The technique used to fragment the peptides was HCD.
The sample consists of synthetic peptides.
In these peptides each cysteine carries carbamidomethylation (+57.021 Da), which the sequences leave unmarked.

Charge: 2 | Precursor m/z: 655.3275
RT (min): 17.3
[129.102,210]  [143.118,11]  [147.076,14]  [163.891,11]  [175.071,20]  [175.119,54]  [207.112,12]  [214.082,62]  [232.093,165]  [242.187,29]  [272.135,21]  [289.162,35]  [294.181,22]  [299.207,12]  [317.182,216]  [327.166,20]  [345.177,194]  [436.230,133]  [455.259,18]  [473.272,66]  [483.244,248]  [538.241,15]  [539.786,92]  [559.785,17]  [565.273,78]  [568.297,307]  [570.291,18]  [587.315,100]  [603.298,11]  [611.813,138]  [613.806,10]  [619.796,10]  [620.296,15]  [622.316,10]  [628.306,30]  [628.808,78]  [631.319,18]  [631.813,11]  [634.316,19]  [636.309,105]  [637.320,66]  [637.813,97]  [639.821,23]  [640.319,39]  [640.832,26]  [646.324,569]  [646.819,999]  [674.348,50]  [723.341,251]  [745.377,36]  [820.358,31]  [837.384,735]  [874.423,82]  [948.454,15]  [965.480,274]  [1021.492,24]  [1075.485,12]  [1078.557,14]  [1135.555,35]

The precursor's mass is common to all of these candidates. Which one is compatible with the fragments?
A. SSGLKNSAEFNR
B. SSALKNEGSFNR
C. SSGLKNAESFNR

It's A: SSGLKNSAEFNR. Matching the b and y ions to the spectrum gives 22 for A, 9 for B and 19 for C.

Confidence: 99%
Matched peaks: y(1) at 175.119, y(2) at 289.162, y(3) at 436.230, y(4) at 565.273, y(5) at 636.309, y(6) at 723.341, y(7) at 837.384, y(8) at 965.480, y(8)(2+) at 483.244, y(9) at 1078.557, y(9)(2+) at 539.786, y(10)(2+) at 568.297, y(11)(2+) at 611.813, b(2) at 175.071, b(3) at 232.093, b(4) at 345.177, b(5) at 473.272, b(6) at 587.315, b(7) at 674.348, b(8) at 745.377, b(9) at 874.423, b(10) at 1021.492, y(2)-NH3 at 272.135, y(7)-NH3 at 820.358, y(8)-NH3 at 948.454, y(10)-NH3(2+) at 559.785, y(11)-NH3(2+) at 603.298, b(3)-H2O at 214.082, b(4)-H2O at 327.166, b(5)-H2O at 455.259, b(6)-NH3 at 570.291, a(2) at 147.076, a(4) at 317.182, parent-H2O(2+) at 646.324, parent-NH3(2+) at 646.819, internal LK at 242.187, internal GLK at 299.207